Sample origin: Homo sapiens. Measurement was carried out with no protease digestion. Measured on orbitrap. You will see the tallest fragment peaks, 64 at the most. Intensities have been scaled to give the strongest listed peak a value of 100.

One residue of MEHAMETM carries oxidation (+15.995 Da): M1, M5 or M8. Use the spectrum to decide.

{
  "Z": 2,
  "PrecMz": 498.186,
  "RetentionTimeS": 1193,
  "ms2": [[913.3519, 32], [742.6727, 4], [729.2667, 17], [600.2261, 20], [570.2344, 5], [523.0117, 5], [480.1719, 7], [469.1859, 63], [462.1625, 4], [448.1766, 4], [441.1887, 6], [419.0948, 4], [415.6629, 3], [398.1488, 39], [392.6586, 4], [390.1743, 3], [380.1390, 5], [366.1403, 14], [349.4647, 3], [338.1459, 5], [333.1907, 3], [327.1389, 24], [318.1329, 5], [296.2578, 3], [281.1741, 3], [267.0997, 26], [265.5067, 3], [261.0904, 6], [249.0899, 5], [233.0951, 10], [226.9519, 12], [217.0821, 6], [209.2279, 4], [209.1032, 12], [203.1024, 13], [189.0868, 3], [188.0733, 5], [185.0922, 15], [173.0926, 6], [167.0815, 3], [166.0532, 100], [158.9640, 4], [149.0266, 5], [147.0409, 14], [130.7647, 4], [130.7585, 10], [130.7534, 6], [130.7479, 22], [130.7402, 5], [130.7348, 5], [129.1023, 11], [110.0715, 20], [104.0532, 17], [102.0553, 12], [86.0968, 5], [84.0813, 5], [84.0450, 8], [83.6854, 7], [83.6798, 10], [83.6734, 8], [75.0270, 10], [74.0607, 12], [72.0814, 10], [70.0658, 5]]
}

The site that agrees with y1+ at 166.0532, y2+ at 267.0997 and b5+ at 600.2261 is M8 and not M5. The signal assigned to y1+ at 166.0532, b3+ at 398.1488 and b4+ at 469.1859 is compatible with M8 and not with M1. Modified at M8: MEHAMETM(ox).

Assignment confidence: secure, 99%
Annotated peaks: 166.05 [y1+ +M(ox)] | 267.10 [y2+ +T] | 261.09 [b2+ +ME] | 398.15 [b3+ +H] | 469.19 [b4+ +A] | 600.23 [b5+ +M] | 729.27 [b6+ +E] | 415.66 [b7++ +T] | 203.10 [y2-CH4SO+] | 249.09 [y2-H2O+] | 380.14 [b3-H2O+] | 233.10 [a2+] | 441.19 [a4+] | 209.10 [internal-HA] | 338.15 [internal-EHA] | 74.06 [imm T] | 84.05 [imm E-H2O] | 102.06 [imm E] | 104.05 [imm M] | 110.07 [imm H]